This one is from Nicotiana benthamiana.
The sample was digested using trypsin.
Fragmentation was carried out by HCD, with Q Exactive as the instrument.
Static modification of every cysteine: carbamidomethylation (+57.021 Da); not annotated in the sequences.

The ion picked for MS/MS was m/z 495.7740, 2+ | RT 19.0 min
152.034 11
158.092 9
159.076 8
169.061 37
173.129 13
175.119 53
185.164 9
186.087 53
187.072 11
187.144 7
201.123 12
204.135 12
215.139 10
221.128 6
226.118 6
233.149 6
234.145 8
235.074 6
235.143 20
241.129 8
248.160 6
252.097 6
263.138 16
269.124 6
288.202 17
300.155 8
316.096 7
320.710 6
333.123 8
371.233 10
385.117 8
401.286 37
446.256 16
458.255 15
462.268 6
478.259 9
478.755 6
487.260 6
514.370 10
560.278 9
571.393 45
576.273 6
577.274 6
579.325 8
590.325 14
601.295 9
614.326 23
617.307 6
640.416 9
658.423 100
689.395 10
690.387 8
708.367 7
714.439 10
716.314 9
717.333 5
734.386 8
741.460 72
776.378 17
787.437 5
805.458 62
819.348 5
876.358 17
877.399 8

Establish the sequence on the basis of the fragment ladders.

The precursor is at m/z 495.7740, its charge is 2+, and its neutral mass is 989.533 Da.

Reading from the C-terminal end, the y series starts at water plus a proton (19.018):
y1 175.119: +156.101 = R
y2 288.202: +113.083 = L/I
y3 401.286: +113.084 = L/I
y4 514.370: +113.084 = L/I
y5 571.393: +57.023 = G
y6 658.423: +87.030 = S
y7 805.458: +147.035 = M(+15.99)
Mass difference, last y ion to MH+: 185.08 = a gap that could be A + N, or G + Q

Take a proton (1.007) as the start and read the b series from the N-terminus:
b2 186.087: +185.080 = a gap that could be A + N, or G + Q
b3 333.123: +147.036 = M(+15.99)

Result: {185.080}M[Oxidation]SGLLLR, incomplete where a mass is shown. L stands for leucine or isoleucine, which have the same mass.

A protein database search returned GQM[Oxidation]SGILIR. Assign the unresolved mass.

GQ accounts for the 185.080 gap (calc. 185.080).
Its calculated mass is 989.533 Da, and the precursor gives 989.533.

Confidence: confident
Fragment ions: 158.092 a2, 169.061 b2-NH3, 175.119 y1, 186.087 b2, 235.074 internal M[Oxidation]S, 269.124 b3-CH4SO, 288.202 y2, 316.096 b3-NH3, 320.710 y6-H2O 2+, 333.123 b3, 401.286 y3, 458.255 y8-H2O 2+, 487.260 prec-NH3 2+, 514.370 y4, 571.393 y5, 640.416 y6-H2O, 658.423 y6, 741.460 y7-CH4SO, 805.458 y7